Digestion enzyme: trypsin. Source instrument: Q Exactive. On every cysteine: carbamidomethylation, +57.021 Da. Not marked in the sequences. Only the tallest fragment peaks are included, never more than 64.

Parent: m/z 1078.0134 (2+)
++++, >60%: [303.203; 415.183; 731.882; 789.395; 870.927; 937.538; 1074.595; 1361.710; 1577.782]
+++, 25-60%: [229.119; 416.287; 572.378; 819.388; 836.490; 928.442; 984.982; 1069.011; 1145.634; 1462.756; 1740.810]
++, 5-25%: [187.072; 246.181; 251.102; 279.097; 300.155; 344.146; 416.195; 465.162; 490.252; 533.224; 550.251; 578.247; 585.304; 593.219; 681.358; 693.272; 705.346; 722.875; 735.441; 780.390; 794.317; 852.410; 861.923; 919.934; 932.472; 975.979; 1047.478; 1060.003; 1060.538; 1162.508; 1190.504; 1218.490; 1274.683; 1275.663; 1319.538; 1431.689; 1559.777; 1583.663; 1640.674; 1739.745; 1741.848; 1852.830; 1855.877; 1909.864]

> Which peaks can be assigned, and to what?
187.072 is b2, 229.119 is internal DI, 246.181 is y2, 251.102 is internal DY-CO, 279.097 is internal DY, 300.155 is b3, 303.203 is y3, 344.146 is internal DID, 415.183 is b4, 416.287 is y4, 550.251 is a5, 572.378 is y6, 578.247 is b5, 681.358 is y13++, 693.272 is b6, 722.875 is y14-H2O++, 731.882 is y14++, 735.441 is y7, 780.390 is y15-H2O++, 789.395 is y15++, 794.317 is b7, 836.490 is y8, 861.923 is y16-H2O++, 870.927 is y16++, 919.934 is y17-NH3++, 928.442 is y17++, 937.538 is y9, 975.979 is y18-H2O++, 984.982 is y18++, 1069.011 is p-H2O++, 1074.595 is y10, 1145.634 is y11, 1190.504 is a11, 1218.490 is b11, 1274.683 is y12, 1319.538 is b12, 1361.710 is y13, 1462.756 is y14, 1559.777 is y15-H2O, 1577.782 is y15, 1583.663 is b14, 1640.674 is b15, 1739.745 is b16, 1852.830 is b17, 1855.877 is y17, 1909.864 is b18

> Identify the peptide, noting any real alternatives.
1. ADIDYN(deam)TSEAHTTYGVLGVK - 99%

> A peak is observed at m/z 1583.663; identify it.
The signal at m/z 1583.663 is annotated b14: the first 14 residues (ADIDYNTSEAHTTY), charge 1+.

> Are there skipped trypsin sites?
Count: 0.

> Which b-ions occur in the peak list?
b2, b3, b4, b5, b6, b7, b11, b12, b14, b15, b16, b17 and b18.

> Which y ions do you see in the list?
y2, y3, y4, y6, y7, y8, y9, y10, y11, y12, y13, y14, y15, y16, y17 and y18.